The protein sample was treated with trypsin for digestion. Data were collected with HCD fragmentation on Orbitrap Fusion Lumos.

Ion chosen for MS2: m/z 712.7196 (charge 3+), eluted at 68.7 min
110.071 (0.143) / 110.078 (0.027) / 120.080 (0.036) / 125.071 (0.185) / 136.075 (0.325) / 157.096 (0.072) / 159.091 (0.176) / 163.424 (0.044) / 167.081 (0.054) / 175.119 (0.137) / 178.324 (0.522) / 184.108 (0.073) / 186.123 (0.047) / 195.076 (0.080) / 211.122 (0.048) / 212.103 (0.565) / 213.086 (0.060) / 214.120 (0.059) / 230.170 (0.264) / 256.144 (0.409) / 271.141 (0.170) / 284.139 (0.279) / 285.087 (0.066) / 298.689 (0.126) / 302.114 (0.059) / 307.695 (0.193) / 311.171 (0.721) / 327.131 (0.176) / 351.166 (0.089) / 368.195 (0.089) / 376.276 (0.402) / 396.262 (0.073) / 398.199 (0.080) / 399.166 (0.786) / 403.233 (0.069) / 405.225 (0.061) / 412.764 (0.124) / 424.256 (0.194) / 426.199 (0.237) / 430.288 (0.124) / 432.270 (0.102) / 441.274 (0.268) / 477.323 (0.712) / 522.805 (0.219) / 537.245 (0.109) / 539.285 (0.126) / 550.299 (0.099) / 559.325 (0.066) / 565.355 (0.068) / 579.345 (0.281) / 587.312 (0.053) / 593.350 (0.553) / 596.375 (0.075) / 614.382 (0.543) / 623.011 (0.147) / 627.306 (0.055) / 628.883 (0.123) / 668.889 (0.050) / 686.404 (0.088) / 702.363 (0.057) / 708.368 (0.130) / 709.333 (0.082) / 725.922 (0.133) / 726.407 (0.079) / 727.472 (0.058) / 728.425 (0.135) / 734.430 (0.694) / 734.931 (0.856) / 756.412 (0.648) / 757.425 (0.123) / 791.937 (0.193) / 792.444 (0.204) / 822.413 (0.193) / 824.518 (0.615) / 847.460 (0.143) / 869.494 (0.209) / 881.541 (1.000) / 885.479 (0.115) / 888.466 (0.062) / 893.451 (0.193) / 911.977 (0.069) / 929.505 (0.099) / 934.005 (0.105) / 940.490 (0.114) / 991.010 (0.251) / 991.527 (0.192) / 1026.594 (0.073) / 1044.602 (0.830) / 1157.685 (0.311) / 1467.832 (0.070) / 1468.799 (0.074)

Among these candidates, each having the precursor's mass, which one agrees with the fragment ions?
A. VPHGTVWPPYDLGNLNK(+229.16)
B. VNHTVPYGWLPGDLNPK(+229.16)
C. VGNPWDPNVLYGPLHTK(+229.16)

Answer: C
Matched b and y ions: 1 for A, 2 for B and 19 for C.

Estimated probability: 99%
Fragment annotation: 110.071 is imm(H) | 136.075 is imm(Y) | 157.096 is b2 | 159.091 is imm(W) | 184.108 is internal-NP-CO | 186.123 is internal-NV-CO | 212.103 is internal-NP | 213.086 is internal-DP | 214.120 is internal-NV | 230.170 is cleaved tag | 256.144 is internal-PW-CO | 271.141 is b3 | 284.139 is internal-PW | 298.689 is y3-H2O^2 | 302.114 is internal-WD | 307.695 is y3^2 | 311.171 is internal-PNV | 327.131 is internal-DPN | 351.166 is b4-NH3 | 368.195 is b4 | 376.276 is y1 | 399.166 is internal-PWD | 405.225 is internal-GPLH | 412.764 is y5^2 | 424.256 is internal-PNVL | 426.199 is internal-DPNV | 432.270 is y6-H2O^2 | 441.274 is y6^2 | 477.323 is y2 | 522.805 is y7^2 | 537.245 is b5-NH3 | 579.345 is y8^2 | 596.375 is y3-H2O | 614.382 is y3 | 628.883 is y9^2 | 709.333 is internal-PWDPNV | 725.922 is y11-NH3^2 | 727.472 is y4 | 734.430 is y11^2 | 734.931 is y11^2 M+1 | 791.937 is y12^2 | 792.444 is y12^2 M+1 | 824.518 is y5 | 881.541 is y6 | 1026.594 is y7-H2O | 1044.602 is y7 | 1157.685 is y8